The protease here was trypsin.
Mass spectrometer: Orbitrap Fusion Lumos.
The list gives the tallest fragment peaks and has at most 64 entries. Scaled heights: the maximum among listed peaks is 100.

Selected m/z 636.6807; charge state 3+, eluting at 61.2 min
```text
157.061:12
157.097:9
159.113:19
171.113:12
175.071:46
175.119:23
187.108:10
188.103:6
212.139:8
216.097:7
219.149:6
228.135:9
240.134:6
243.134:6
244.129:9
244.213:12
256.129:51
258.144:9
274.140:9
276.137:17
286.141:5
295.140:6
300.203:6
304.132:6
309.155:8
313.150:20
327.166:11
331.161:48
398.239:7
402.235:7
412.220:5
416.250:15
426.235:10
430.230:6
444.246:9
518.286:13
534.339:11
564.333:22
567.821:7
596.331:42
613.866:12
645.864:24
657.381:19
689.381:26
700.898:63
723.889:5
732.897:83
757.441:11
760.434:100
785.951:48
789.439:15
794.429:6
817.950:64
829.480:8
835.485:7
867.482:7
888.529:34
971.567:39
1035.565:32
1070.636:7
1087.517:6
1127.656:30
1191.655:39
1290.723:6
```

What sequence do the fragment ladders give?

The precursor, m/z 636.6807 with charge state 3+, has neutral mass 1907.020 Da.

y-ion series, C-terminus onward, starting at 19.018 (water plus a proton):
y1 175.119: +156.101 = R
y ion 534.339: +359.220 = a gap that this step does not resolve
y ion 760.434: +226.095 = possibly E + P
y ion 888.529: +128.095 = K
y ion 1035.565: +147.036 = M(+15.99)
y ion 1191.655: +156.090 = possibly R, or G + V
y ion 1290.723: +99.068 = V
Taking the last y ion from MH+ leaves 617.30 = a gap that this step does not resolve

Reading from the N-terminal end, the b series starts at a proton (1.007):
b2 175.071: +174.064 = a gap consistent with S + S
b3 274.140: +99.069 = V
b4 331.161: +57.021 = G
b5 444.246: +113.085 = L/I

Across the two ladders, b 444.246 to the complement of y 1290.723: 174.07 = a gap consistent with S + S

Combined: <174.064>VGL<174.07>V<156.090>M[Oxidation]K<226.095><359.220>R. These steps give only the mass of each gap. L = Leu or Ile.

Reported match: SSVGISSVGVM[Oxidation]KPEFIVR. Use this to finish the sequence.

The gap of 174.064 is SS, calculated 174.064.
The gap of 174.07 is SS, calculated 174.064.
The gap of 156.090 is GV, calculated 156.090.
The gap of 226.095 is PE, calculated 226.095.
The gap of 359.220 is FIV, calculated 359.221.
Whole peptide: calculated 1907.019 Da, measured 1907.020.

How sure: 0.99
Marked peaks: {"157.06": "b2-18", "157.10": "VG internal", "159.11": "SV-28 internal", "171.11": "GI internal", "175.07": "b2", "175.12": "y1", "187.11": "SV internal", "240.13": "GIS-18 internal", "244.13": "SVG internal", "256.13": "b3-18", "258.14": "GIS internal", "274.14": "b3", "276.14": "M[Oxidation]K internal", "304.13": "GVM[Oxidation] internal", "313.15": "b4-18", "331.16": "b4", "416.25": "a5", "426.24": "b5-18", "444.25": "b5", "518.29": "y8^2", "534.34": "y4", "564.33": "y10-64^2", "567.82": "y9^2", "596.33": "y10^2", "613.87": "y11-64^2", "645.86": "y11^2", "657.38": "y12-64^2", "689.38": "y12^2", "700.90": "y13-64^2", "723.89": "y13-18^2", "732.90": "y13^2", "757.44": "y14-64^2", "760.43": "y6", "785.95": "y15-64^2", "789.44": "y14^2", "817.95": "y15^2", "835.49": "y16-64^2", "867.48": "y16^2", "888.53": "y7", "971.57": "y8-64", "1035.57": "y8", "1070.64": "y9-64", "1127.66": "y10-64", "1191.66": "y10", "1290.72": "y11"}